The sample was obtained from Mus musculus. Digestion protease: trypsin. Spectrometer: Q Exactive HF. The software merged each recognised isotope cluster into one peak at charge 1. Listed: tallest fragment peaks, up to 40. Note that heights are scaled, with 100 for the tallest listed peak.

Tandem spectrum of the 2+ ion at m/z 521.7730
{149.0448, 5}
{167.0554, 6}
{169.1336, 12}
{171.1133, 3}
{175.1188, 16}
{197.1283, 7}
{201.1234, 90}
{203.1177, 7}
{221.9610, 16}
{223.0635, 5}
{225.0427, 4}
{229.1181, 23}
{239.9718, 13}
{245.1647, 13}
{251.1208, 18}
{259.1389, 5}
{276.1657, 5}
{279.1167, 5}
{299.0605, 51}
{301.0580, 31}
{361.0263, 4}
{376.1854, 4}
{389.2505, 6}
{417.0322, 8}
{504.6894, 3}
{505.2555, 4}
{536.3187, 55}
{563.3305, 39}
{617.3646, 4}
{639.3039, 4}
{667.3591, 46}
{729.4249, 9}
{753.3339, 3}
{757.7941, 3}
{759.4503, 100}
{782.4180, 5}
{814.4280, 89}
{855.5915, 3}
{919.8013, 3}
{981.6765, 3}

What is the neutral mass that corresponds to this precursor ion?
It is 1041.531 Da, since (m/z − 1.00728) × 2 gives that value.

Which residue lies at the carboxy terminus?
Arginine, i.e. R.

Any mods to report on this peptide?
No.

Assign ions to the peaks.
175.1188 = y1, 201.1234 = a2, 229.1181 = b2, 251.1208 = FM-CO internal, 259.1389 = y2-NH3, 276.1657 = y2, 279.1167 = FM internal, 376.1854 = b3, 389.2505 = y3, 536.3187 = y4, 667.3591 = y5, 814.4280 = y6

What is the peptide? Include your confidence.
DIFMFITR [very strong]

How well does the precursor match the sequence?
With a calculated m/z of 521.7731, the error comes to -0.3 ppm.

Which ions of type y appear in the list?
y1, y2, y3, y4, y5 and y6.

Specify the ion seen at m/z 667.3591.
The ion observed at m/z 667.3591 is y5. It represents the last 5 residues (MFITR), charge 1+.

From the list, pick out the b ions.
b2 and b3.